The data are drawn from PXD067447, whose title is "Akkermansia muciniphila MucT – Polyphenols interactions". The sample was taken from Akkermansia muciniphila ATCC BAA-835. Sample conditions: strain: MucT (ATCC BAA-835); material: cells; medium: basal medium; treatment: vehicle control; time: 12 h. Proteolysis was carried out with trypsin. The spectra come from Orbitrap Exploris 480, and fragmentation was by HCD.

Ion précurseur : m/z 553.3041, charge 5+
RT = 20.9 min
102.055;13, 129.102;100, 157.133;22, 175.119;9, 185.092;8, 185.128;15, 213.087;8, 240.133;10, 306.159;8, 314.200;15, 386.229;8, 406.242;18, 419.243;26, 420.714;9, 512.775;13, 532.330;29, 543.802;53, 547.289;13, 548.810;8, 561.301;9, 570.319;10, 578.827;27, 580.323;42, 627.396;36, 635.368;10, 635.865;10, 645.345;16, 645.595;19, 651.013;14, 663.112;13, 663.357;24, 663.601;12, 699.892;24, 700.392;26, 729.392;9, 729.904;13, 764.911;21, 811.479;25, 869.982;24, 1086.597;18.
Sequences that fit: {"LAKEQNKPDPLANEKPAEEKLLMR": "near certain"}
Elemental formula: C120H204N34O38S
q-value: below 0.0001
Protein match: Carboxyl-terminal protease (Amuc_1631, B2UM07)
Species: Akkermansia muciniphila
Observed mass: 2761.484 Da
Stretches of unproven order: L1-A2, K3-Q5, N6-K7, P8-D9, N13-K15, P16-K20
Peak identities: 102.06 is immonium E | 157.13 is a2 | 175.12 is y1 | 185.09 is internal PD-CO | 185.13 is b2 | 213.09 is internal PD | 306.16 is y2 | 386.23 is y6-H2O^2 | 419.24 is y3 | 512.78 is b9^2 | 532.33 is y4 | 543.80 is y9^2 | 561.30 is b10^2 | 570.32 is b5 | 580.32 is y15^3 | 651.01 is y17^3 | 729.39 is y12^2 | 764.91 is y13^2 | 869.98 is y15^2 | 1086.60 is y9